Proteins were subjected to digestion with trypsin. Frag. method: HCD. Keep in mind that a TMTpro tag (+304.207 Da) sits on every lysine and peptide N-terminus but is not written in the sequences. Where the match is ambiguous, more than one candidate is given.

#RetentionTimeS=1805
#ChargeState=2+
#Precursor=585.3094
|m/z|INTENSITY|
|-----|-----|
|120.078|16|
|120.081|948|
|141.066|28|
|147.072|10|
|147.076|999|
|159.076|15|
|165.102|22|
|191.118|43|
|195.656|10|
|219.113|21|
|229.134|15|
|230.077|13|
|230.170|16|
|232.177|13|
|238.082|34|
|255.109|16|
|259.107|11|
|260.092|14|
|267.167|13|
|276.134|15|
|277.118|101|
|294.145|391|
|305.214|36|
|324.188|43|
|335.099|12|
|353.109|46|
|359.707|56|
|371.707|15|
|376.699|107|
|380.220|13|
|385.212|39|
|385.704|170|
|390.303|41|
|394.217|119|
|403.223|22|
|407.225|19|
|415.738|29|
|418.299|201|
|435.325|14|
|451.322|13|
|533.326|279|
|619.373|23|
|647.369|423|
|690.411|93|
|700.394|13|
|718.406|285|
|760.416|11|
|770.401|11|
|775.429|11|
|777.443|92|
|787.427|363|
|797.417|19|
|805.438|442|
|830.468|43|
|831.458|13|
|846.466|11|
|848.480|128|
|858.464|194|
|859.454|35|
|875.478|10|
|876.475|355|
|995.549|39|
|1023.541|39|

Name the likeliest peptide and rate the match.
LDNASAFQ, 99%

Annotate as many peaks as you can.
{"147.076": "y1", "120.081": "F immonium", "805.438": "b5", "647.369": "b3", "294.145": "y2", "787.427": "b5-H2O", "876.475": "b6", "718.406": "b4", "533.326": "b2", "418.299": "b1", "858.464": "b6-H2O", "848.480": "a6", "277.118": "y2-NH3", "690.411": "a4", "777.443": "a5", "191.118": "internal AF-CO", "390.303": "a1", "1023.541": "b7", "995.549": "a7", "305.214": "tag ion", "859.454": "b6-NH3", "141.066": "internal AS-H2O", "619.373": "a3", "219.113": "internal AF", "159.076": "internal AS", "276.134": "y2-H2O", "700.394": "b4-H2O", "230.077": "internal DN"}